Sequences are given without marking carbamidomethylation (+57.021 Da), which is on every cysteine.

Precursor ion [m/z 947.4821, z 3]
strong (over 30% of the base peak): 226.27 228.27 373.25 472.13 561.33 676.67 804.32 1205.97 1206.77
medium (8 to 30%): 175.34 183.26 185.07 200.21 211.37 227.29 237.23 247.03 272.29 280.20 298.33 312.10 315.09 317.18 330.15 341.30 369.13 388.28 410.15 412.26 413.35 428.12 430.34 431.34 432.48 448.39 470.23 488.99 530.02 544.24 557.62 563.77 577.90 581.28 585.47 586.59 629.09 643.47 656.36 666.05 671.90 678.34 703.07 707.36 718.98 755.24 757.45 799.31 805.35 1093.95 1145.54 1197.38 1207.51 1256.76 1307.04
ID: LNSDPQFVLAQN(+0.98)VGTTHDLLDICLR (prob. 35%); or LNSDPQFVLAQ(+0.98)NVGTTHDLLDICLR (prob. 20%); or LNSDPQ(+0.98)FVLAQNVGTTHDLLDICLR (prob. 15%); or LNSDPQFVLAQNVGTTHDLLDICLR picked at isotope +1 (prob. 5%)
Precursor neutral mass: 2839.424 Da
Labelled peaks (top candidate):
- 175.34: y1
- 200.21: a2
- 228.27: b2
- 298.33: b3-NH3
- 315.09: b3
- 412.26: b4-H2O
- 430.34: b4
- 448.39: y3
- 472.13: y12+++
- 561.33: y4
- 577.90: y9++
- 676.67: y5
- 707.36: y12++
- 1093.95: y19++
- 1197.38: b22++ or y21-H2O++
- 1205.97: y21++

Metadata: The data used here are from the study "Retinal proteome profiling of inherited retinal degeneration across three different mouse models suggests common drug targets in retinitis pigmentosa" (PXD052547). The sample comes from Mus musculus. Experimental condition: material: retina; genotype: RhoP23H/WT heterozygous; health: retinitis pigmentosa model (autosomal dominant). Enzymatic digestion was performed using trypsin. Data were collected with HCD fragmentation on Orbitrap Fusion Lumos. The fragment scans are low resolution (about ±0.5 m/z).